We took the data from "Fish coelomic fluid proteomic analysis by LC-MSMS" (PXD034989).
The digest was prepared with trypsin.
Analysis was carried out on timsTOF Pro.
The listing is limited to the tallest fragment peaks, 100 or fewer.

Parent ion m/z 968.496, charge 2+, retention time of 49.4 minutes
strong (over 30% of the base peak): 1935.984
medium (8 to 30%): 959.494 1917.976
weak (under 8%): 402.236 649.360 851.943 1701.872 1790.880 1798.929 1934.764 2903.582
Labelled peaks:
402.24,y4
649.36,b6
959.49,precursor-H2O^2
1701.87,y17
1798.93,y18
1935.98,precursor
Sequences that fit: {"HPTVTIHGIEGAFSSPGTK": "possible, 60%"}
Precursor neutral mass: 1934.977 Da